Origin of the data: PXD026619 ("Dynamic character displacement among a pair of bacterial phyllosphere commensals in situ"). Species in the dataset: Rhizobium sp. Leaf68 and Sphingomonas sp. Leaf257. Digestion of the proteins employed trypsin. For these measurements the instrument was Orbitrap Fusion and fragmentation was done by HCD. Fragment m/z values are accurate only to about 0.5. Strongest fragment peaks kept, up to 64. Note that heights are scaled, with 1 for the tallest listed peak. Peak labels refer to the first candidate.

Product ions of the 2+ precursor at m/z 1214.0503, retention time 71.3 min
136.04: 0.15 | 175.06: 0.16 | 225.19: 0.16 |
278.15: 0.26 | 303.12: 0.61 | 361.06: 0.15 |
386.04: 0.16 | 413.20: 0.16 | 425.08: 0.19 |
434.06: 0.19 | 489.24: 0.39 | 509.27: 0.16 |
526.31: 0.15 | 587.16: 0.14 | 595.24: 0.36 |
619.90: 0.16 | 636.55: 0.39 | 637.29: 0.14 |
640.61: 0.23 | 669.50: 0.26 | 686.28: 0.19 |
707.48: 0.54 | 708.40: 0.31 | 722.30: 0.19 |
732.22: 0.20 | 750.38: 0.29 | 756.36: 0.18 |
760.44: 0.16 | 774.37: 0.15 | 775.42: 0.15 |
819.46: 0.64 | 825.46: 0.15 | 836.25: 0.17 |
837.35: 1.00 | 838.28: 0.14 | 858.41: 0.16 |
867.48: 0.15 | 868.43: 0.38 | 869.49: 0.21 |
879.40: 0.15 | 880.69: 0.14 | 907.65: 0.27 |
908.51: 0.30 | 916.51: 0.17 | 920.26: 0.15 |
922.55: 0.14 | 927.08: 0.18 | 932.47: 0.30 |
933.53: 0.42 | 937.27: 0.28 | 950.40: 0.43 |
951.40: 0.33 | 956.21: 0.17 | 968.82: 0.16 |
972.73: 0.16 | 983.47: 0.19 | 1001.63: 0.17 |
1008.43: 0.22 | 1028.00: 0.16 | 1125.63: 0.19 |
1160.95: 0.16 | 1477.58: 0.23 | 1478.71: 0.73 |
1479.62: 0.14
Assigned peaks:
136.04 → Y immonium
175.06 → y1
278.15 → b2
303.12 → y2
425.08 → b3
489.24 → y4
526.31 → b4
595.24 → b5-H2O
636.55 → y5
707.48 → y6
708.40 → y6 iso1
722.30 → a6
732.22 → b6-H2O
750.38 → b6
819.46 → b7-H2O or y7-NH3
836.25 → y7
837.35 → b7
838.28 → b7 iso1
922.55 → a8
932.47 → b8-H2O
937.27 → y8
950.40 → b8
951.40 → b8 iso1
1008.43 → y9
1477.58 → y14
First choice: (+43.01)-AYM(+15.99)TSHSIPDGSIATEAFGEQR [85%]; alternatively something else [15%]
Formula: C102H155N29O38S; Precursor error: +2.1 ppm; Matched intensity: 51%; Cleavages seen: 14 of 21; Protein match: OmpA family protein (N4G62_03365, A0ABU5LM94); Measured neutral mass: 2426.086 Da